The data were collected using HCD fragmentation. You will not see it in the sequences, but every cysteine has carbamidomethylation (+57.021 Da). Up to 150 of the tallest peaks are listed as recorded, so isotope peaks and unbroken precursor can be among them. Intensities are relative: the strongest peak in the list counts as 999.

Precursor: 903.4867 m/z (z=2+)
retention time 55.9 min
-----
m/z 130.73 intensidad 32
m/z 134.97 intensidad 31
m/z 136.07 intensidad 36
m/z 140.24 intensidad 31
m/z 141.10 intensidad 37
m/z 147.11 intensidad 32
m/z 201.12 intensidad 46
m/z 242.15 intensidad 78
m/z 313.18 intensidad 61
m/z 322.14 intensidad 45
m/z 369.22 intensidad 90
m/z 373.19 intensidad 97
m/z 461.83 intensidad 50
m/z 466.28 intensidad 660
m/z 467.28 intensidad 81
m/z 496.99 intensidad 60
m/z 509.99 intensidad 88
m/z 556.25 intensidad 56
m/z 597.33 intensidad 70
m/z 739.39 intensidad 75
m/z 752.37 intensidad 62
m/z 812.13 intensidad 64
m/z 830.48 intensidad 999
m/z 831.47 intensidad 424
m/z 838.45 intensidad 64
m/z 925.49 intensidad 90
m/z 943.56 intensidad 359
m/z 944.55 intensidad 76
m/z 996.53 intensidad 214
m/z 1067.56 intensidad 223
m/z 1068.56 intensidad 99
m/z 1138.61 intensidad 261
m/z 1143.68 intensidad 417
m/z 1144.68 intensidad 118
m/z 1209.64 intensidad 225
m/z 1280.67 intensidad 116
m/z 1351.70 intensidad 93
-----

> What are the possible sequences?
LQAAAAAAAAASMQLPPPR
Estimated probability: 99%
Other possibilities: none

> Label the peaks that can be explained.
{"466.28": "y4", "1138.61": "y11", "1209.64": "y12", "1067.56": "y10", "996.53": "y9", "1280.67": "y13", "1068.56": "y10 iso1", "373.19": "internal MQL", "1351.70": "y14", "925.49": "y8", "369.22": "y3", "467.28": "y4 iso1", "242.15": "b2", "597.33": "b7", "838.45": "y7", "313.18": "b3"}

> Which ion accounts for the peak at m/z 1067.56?
m/z 1067.56 represents y10, namely the last 10 residues (AASMQLPPPR), charge 1+.